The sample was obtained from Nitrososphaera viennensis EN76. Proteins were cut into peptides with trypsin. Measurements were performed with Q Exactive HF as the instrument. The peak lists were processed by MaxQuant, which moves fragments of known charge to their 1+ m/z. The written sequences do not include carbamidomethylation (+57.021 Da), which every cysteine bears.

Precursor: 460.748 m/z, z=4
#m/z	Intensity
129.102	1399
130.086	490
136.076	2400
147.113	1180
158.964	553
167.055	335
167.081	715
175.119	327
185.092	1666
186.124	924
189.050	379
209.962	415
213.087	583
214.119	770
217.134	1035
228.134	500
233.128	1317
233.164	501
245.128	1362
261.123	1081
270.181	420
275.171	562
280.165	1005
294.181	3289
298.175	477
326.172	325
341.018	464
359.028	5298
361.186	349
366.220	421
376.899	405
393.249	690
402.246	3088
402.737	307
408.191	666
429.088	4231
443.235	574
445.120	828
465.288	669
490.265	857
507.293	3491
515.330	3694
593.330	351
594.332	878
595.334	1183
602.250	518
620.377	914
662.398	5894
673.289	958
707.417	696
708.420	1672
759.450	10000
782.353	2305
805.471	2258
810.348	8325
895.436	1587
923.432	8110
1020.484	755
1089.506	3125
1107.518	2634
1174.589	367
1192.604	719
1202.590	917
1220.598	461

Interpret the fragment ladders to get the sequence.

The precursor, m/z 460.748 with charge state 4+, has neutral mass 1838.963 Da.

y ladder as read from the C-terminus, with water plus a proton (19.018) as the base:
y1 147.113: +128.095 = K
y2 294.181: +147.068 = F
y3 393.249: +99.068 = V
y4 507.293: +114.044 = N
y5 620.377: +113.084 = L/I
Last y ion to whole peptide (MH+): 1219.59 = a stretch of undetermined residues

The b ladder begins at 1.007 (a proton) and is read from the N-terminus:
b? 602.250: +601.243 = a stretch of undetermined residues
b? 673.289: +71.039 = A
b? 810.348: +137.059 = H
b? 923.432: +113.084 = L/I
b? 1020.484: +97.052 = P
b? 1107.518: +87.034 = S
b? 1220.598: +113.080 = L/I

From these steps alone: {601.243}AHLPSLLNVFK. L = Leu or Ile.

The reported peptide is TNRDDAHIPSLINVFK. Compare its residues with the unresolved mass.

TNRDD accounts for the 601.243 gap (calc. 601.246).
Its calculated mass is 1838.964 Da, and the precursor gives 1838.963.

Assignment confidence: 99%
What each peak is: 129.102 [y1-H2O], 130.086 [y1-NH3], 147.113 [y1], 280.165 [IPS-H2O internal], 294.181 [y2], 298.175 [IPS internal], 361.186 [NVF internal], 393.249 [y3], 490.265 [y13+++], 507.293 [y4], 602.250 [b5], 620.377 [y5], 673.289 [b6], 782.353 [a7], 810.348 [b7], 895.436 [a8], 923.432 [b8], 1020.484 [b9], 1089.506 [b10-H2O], 1107.518 [b10], 1192.604 [a11], 1202.590 [b11-H2O], 1220.598 [b11]